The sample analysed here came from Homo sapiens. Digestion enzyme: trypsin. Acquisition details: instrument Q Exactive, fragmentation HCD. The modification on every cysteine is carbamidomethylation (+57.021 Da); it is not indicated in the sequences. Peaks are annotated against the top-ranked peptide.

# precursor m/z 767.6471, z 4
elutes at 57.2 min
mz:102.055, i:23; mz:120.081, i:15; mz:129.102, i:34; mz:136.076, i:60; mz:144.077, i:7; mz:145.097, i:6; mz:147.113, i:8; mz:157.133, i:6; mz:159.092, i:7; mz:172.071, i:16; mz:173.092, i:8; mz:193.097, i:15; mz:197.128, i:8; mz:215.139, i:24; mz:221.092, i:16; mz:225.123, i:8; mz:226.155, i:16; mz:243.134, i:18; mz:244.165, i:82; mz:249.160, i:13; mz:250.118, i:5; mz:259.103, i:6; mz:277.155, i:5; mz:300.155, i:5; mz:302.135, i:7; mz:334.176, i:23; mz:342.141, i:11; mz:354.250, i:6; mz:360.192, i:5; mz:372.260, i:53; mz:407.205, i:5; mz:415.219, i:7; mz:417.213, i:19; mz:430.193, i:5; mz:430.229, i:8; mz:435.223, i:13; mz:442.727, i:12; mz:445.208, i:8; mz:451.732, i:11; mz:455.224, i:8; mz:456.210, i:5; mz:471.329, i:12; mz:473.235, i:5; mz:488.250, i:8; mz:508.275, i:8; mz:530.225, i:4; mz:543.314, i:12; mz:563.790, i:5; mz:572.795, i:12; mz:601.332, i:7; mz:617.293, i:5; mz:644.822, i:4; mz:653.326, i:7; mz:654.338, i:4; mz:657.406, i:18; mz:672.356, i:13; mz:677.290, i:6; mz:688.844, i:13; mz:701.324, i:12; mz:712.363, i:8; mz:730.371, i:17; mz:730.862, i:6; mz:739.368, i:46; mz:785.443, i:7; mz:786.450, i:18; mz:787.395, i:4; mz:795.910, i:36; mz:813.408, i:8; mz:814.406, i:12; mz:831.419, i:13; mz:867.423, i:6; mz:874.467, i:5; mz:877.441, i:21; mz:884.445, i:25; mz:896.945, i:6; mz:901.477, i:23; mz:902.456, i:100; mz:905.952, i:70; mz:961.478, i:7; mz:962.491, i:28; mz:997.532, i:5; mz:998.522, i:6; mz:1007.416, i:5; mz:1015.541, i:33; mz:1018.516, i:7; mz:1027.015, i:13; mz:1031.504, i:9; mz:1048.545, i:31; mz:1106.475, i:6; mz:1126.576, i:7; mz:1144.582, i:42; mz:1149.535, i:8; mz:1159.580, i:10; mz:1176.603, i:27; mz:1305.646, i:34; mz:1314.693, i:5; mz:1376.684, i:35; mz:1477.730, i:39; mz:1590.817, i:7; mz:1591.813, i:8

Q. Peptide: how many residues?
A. Length: 27 residues.

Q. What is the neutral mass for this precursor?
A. It comes to 3066.559 Da, via (m/z − 1.00728) × 4.

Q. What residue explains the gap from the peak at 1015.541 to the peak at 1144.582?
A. Subtraction gives 129.041, which matches the residue mass of glutamate (E) (129.043).

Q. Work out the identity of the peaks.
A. 147.11 -> y1+ +K; 244.17 -> y2+ +P; 372.26 -> y3+ +K; 471.33 -> y4+ +V; 657.41 -> y5+ +W; 786.45 -> y6+ +E; 901.48 -> y7+ +D; 1048.55 -> y8+ +F; 1176.60 -> y9+ +Q; 1305.65 -> y10+ +E; 653.33 -> y10++; 1376.68 -> y11+ +A; 688.84 -> y11++; 877.44 -> y14++ +YLT; 905.95 -> y15++ +G; 962.49 -> y16++ +L; 1027.02 -> y17++ +E; 172.07 -> b2+ +NG; 259.10 -> b3+ +S; 473.24 -> b5+ +TL; 601.33 -> b6+ +K; 730.37 -> b7+ +E; 831.42 -> b8+ +T; 902.46 -> b9+ +A; 451.73 -> b9++; 1015.54 -> b10+ +I; 508.28 -> b10++; 1144.58 -> b11+ +E; 572.80 -> b11++; 1314.69 -> b13+ +LG; 129.10 -> y1-H2O+; 226.16 -> y2-H2O+; 354.25 -> y3-H2O+; 1159.58 -> y9-NH3+; 896.95 -> y15-H2O++; 342.14 -> b4-H2O+; 455.22 -> b5-H2O+; 456.21 -> b5-NH3+; 712.36 -> b7-H2O+; 813.41 -> b8-H2O+; 407.21 -> b8-H2O++; 884.45 -> b9-H2O+; 442.73 -> b9-H2O++; 997.53 -> b10-H2O+; 998.52 -> b10-NH3+; 1126.58 -> b11-H2O+; 563.79 -> b11-H2O++; 730.86 -> b14-NH3++; 144.08 -> a2+; 874.47 -> a9+; 145.10 -> internal TA-CO; 173.09 -> internal TA; 193.10 -> internal GY-CO; 197.13 -> internal TL-H2O; 215.14 -> internal TL; 221.09 -> internal GY; 225.12 -> internal IE-H2O; 243.13 -> internal IE; 249.16 -> internal YL-CO; 277.16 -> internal YL; 300.16 -> internal ELG; 302.14 -> internal ETA; 334.18 -> internal LGY; 415.22 -> internal ETAI; 430.19 -> internal TAEQ; 430.23 -> internal KETA; 435.22 -> internal GYLT; 530.23 -> internal DEWV; 102.06 -> immonium E; 120.08 -> immonium F; 136.08 -> immonium Y; 159.09 -> immonium W

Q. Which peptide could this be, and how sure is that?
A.
1. NGSTLKETAIELGYLTAEQFDEWVKPK [0.99]

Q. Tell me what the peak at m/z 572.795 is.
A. m/z 572.795: b11++, the first 11 residues (NGSTLKETAIE), charge 2+.

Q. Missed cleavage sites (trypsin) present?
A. 1: after K6.

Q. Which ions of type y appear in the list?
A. y1, y2, y3, y4, y5, y6, y7, y8, y9, y10, y11, y14, y15, y16 and y17.